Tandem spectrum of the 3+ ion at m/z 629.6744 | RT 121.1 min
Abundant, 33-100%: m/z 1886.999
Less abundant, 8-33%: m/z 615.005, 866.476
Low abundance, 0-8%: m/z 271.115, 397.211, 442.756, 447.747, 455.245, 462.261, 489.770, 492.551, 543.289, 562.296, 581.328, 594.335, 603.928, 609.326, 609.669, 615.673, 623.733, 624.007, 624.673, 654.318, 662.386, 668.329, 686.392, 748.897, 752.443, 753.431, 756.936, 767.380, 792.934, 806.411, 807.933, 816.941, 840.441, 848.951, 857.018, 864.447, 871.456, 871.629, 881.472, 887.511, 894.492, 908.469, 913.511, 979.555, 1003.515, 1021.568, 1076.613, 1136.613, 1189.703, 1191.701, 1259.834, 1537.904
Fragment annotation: 908.469 [y8+], 1021.568 [y9+ +I], 752.443 [b8+], 866.476 [b9+ +N], 979.555 [b10+ +I], 1076.613 [b11+ +P], 1189.703 [b12+ +L], 397.211 [y7-H2O++], 871.456 [y17-NH3++], 624.007 [p-NH3+++]
Leading candidate: KEGGLGPLNIPLLADVTR + an aluminium ion in place of three protons (+23.958 Da) (site open), 40% or another sequence or form, 60%
Measured neutral mass: 1886.001 Da

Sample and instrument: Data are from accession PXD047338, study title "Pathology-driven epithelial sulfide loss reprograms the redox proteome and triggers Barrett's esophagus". Sample species: Homo sapiens. Conditions of this sample: material: esophageal biopsy. Cleavage enzyme: trypsin. MS/MS acquired on timsTOF Pro 2.